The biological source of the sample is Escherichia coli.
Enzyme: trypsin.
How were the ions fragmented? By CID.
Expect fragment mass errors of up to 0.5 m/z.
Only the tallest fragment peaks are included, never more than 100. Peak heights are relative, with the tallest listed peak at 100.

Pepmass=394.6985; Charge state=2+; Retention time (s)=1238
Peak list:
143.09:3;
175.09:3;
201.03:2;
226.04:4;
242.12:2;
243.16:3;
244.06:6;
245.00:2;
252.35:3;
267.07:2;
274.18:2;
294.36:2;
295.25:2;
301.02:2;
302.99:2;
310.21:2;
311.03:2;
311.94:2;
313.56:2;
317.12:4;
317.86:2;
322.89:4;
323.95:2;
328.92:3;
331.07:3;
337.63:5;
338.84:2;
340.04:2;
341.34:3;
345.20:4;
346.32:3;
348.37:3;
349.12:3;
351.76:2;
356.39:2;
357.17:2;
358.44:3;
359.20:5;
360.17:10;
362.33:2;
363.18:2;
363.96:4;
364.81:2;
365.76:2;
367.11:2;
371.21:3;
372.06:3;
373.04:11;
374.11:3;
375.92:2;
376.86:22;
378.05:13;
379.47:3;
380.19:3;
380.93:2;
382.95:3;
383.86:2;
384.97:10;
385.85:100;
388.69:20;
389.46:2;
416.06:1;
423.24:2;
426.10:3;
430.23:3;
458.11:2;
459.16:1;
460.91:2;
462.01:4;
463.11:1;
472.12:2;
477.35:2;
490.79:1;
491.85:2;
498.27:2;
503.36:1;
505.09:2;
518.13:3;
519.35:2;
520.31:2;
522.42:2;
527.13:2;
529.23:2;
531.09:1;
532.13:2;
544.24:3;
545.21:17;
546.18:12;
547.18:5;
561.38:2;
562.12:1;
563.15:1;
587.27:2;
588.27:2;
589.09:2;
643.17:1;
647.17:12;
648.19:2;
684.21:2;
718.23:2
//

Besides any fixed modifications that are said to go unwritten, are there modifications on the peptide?
No, nothing to report.

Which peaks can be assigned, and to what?
y1 +R at 175.09; y3 +AA at 317.12; y4 +I at 430.23; y5 +D at 545.21; b2 +NE at 244.06; b3 +D at 359.20; b2-H2O at 226.04; a3 at 331.07; parent-H2O++ at 385.85

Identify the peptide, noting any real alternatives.
NEDIAAR
Posterior probability: 0.85
Other possibilities: something else (confidence 0.15)

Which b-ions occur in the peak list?
b2 and b3.

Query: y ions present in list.
y1, y3, y4 and y5.

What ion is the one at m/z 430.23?
The ion y4 gives the peak at m/z 430.23; it corresponds to the last 4 residues (IAAR), charge 1+.

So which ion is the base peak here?
The ion parent-H2O++ accounts for m/z 385.85: the whole peptide after loss of water.